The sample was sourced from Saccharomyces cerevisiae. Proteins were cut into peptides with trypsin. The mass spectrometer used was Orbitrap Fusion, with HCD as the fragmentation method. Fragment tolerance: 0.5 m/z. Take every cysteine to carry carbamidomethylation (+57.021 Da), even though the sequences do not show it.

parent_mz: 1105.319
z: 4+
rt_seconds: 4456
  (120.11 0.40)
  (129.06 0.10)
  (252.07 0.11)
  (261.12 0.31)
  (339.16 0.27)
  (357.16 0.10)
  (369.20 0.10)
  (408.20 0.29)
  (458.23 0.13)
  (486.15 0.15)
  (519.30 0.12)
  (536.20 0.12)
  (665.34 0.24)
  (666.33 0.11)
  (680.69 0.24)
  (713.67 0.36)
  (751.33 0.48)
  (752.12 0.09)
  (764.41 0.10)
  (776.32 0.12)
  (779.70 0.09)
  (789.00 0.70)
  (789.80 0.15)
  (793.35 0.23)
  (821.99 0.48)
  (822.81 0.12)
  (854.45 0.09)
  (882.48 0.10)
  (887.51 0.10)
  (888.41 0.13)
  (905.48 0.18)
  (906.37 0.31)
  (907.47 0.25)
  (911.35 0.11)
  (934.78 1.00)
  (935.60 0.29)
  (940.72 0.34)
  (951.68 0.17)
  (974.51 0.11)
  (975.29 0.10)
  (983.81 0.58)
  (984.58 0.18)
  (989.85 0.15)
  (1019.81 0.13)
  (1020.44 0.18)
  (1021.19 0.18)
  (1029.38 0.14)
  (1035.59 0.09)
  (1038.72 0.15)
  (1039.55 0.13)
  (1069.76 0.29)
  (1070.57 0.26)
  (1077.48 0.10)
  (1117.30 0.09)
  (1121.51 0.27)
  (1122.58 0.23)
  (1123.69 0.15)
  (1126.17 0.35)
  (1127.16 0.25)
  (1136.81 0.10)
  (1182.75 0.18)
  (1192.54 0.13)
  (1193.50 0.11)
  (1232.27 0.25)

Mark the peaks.
261.12 -> y(2) | 408.20 -> y(3) | 536.20 -> y(4) | 665.34 -> y(5) | 793.35 -> y(6) | 906.37 -> y(7) | 1121.51 -> y(9) | 1192.54 -> y(10) | 1077.48 -> b(9) | 951.68 -> b(17)++ | 1069.76 -> b(19)++ | 713.67 -> b(19)+++ | 1126.17 -> b(20)++ | 751.33 -> b(20)+++ | 1182.75 -> b(21)++ | 789.00 -> b(21)+++ | 1232.27 -> b(22)++ | 821.99 -> b(22)+++ | 940.72 -> b(26)+++ | 129.06 -> y(1)-H2O | 776.32 -> y(6)-NH3 | 888.41 -> y(7)-H2O | 120.11 -> imm(F) | 666.33 -> y(5) isotope | 1122.58 -> y(9) isotope | 1193.50 -> y(10) isotope

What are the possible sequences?
[Acetyl]-MDAYSTRPLTLSHGSLEHVLLVPTASFFIASQLQEQFNK (99%)

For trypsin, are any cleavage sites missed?
Missed sites: 0.

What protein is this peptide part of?
Fatty acid synthase subunit beta (FAS1, P07149), residues 1 to 39.